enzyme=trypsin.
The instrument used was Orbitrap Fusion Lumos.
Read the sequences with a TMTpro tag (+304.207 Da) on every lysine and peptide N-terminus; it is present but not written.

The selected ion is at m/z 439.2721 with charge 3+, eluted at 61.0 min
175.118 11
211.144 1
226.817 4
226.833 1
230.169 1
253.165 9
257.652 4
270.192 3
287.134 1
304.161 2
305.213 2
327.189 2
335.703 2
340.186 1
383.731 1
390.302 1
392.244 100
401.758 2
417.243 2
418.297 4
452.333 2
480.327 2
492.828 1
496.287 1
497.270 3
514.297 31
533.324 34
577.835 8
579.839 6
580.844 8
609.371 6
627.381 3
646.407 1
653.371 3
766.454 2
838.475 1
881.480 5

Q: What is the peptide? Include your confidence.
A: IDLRPLER
ID confidence: 99%
Alternative assignments: -

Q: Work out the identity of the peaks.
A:
* 175.118 = y1
* 211.144 = PL internal
* 257.652 = y4^2
* 270.192 = LR internal
* 287.134 = y2-NH3
* 304.161 = y2
* 305.213 = cleaved tag
* 327.189 = y5-NH3^2
* 335.703 = y5^2
* 340.186 = PLE internal
* 383.731 = y6-NH3^2
* 390.302 = a1
* 392.244 = y6^2
* 401.758 = b4^2
* 417.243 = y3
* 418.297 = b1
* 480.327 = LRPL internal
* 496.287 = y4-H2O
* 497.270 = y4-NH3
* 514.297 = y4
* 533.324 = b2
* 646.407 = b3
* 653.371 = y5-NH3
* 766.454 = y6-NH3
* 881.480 = y7-NH3

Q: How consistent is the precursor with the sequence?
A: The expected m/z is 439.2721, making the error 0.0 ppm.

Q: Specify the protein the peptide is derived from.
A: Uncharacterized protein (Bd2726, Q6MJP4), residues 476 to 483.

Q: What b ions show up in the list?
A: b1, b2, b3 and b4.